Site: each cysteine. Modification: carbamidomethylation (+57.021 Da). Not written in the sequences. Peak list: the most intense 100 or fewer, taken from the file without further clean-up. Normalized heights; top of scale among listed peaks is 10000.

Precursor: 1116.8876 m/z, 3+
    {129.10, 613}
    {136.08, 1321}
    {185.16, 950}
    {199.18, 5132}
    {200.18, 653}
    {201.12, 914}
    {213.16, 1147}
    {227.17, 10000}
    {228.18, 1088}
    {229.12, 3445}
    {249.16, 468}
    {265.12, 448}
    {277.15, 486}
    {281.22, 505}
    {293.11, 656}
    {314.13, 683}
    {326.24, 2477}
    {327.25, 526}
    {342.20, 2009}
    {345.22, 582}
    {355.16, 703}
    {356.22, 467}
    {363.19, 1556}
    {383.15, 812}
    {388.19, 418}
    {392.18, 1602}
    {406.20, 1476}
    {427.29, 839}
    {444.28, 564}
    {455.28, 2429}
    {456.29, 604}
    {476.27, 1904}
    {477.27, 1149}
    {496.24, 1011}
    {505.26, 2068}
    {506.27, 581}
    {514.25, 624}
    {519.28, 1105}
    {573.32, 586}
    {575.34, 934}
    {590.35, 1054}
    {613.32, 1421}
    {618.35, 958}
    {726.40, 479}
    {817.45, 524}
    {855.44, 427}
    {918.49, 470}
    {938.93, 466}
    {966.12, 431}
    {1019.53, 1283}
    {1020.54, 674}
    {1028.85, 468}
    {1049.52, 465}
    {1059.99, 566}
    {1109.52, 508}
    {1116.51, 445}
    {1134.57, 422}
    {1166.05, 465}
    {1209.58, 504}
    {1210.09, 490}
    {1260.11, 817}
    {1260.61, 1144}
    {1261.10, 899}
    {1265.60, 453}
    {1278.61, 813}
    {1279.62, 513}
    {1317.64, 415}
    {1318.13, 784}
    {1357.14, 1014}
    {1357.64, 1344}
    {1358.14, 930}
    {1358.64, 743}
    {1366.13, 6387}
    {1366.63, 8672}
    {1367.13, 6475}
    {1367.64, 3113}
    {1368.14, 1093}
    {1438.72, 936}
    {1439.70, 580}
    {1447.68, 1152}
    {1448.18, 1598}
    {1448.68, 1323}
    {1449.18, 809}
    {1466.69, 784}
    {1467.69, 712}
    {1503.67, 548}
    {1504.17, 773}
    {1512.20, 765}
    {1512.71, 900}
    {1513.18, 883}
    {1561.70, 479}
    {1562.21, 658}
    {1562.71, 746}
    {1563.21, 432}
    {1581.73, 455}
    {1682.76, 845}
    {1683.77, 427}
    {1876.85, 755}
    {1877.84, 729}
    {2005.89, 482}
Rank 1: ILVEYPDTSLVIEGHTDSTGSDTTNQVLSEK [very high, 99%]
PTMs: none
Theoretical neutral mass: 3347.6256 Da
Error: +4.6 ppm
Protein match: Lipoprotein, putative (VC_1195, Q9KSR1)
Taxon: Vibrio cholerae
Fragment ions:
129.10	y1-H2O
136.08	imm(Y)
185.16	int LV-CO
199.18	a2
200.18	a2 iso1
201.12	int SL
213.16	int LV
227.17	b2
228.18	b2 iso1
229.12	int VE
265.12	int EY-CO
293.11	int EY
314.13	int PDT
326.24	b3
327.25	b3 iso1
342.20	int LVE
363.19	y3
392.18	int VEY
427.29	a4
455.28	b4
456.29	b4 iso1
476.27	y4
477.27	y4 iso1
505.26	int LVEY
506.27	int LVEY iso1
514.25	int PDTSL
575.34	y5
590.35	a5
613.32	int PDTSLV
618.35	b5
817.45	y7
918.49	y8
938.93	y18++
1019.53	y9
1020.54	y9 iso1
1059.99	y20++
1109.52	y21++
1134.57	y10
1166.05	y22++
1209.58	y23++
1210.09	y23++ iso1
1260.11	y24++
1260.61	y24++ iso1
1278.61	y12
1279.62	y12 iso1
1357.14	y26-H2O++
1357.64	y26-H2O++ iso1
1358.14	y26-H2O++ iso2
1358.64	y26-H2O++ iso3
1366.13	y26++
1366.63	y26++ iso1
1367.13	y26++ iso2
1367.64	y26++ iso3
1447.68	y27++
1448.18	y27++ iso1
1448.68	y27++ iso2
1449.18	y27++ iso3
1466.69	y14
1467.69	y14 iso1
1512.20	y28++
1512.71	y28++ iso1
1581.73	y15
1682.76	y16
1683.77	y16 iso1
1876.85	y18
2005.89	y19

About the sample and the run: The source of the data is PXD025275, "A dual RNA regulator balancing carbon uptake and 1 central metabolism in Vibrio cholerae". The biological source of the sample is Vibrio cholerae O1 biovar El Tor str. N16961. The peptides come from proteins digested with trypsin. The instrument was Q Exactive Plus, and the fragmentation method was HCD.